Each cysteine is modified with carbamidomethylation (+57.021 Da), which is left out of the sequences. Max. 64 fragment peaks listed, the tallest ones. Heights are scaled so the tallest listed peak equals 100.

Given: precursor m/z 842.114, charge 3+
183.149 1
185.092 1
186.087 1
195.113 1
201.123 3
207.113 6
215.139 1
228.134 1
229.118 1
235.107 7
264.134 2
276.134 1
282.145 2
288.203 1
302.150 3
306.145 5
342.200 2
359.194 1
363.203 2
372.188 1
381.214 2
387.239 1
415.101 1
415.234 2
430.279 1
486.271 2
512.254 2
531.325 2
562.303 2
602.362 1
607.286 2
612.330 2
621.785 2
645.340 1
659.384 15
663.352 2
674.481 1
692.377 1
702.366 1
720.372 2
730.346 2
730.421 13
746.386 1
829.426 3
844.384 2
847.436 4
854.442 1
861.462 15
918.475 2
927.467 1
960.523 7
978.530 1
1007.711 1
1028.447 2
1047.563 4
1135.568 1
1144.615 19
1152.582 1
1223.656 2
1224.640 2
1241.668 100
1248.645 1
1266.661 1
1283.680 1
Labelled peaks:
y2+ +IR	288.20
y4+ +AA	430.28
y5+ +T	531.33
y6+ +A	602.36
y7+ +G	659.38
y8+ +A	730.42
y9+ +M	861.46
y10+ +V	960.52
y11+ +S	1047.56
y12+ +P	1144.62
y13+ +P	1241.67
b2+ +SF	235.11
b3+ +A	306.15
b6+ +PGF	607.29
b7+ +I	720.37
y13-H2O+	1223.66
y13-NH3+	1224.64
y13-H2O++	612.33
b7-H2O+	702.37
b11-H2O+	1152.58
a2+	207.11
a7+	692.38
int. PS	185.09
int. PP	195.11
int. TL	215.14
int. PPS-H2O	264.13
int. PPS	282.15
int. PGF	302.15
int. PPSV	381.21
int. PGFI	415.23
int. PPSVM	512.25
int. PGFIF	562.30
int. PGFIFT	663.35
Call: SFAPGFIFTTTLPPSVMAGATAAIR (99%)
Chemical formula: C117H182N28O32S
Share of listed intensity explained: 83%
Neutral mass: 2523.320 Da
Order not shown by the fragments: S1-F2, P4-F6, F8-L12, I24-R25

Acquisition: Sample organism: Saccharomyces cerevisiae. Recorded for this sample: material: affinity pull-down eluate. Proteolysis was carried out with trypsin. Acquisition was done on Orbitrap Fusion Lumos. Note that fragments of known charge are reported as if singly charged.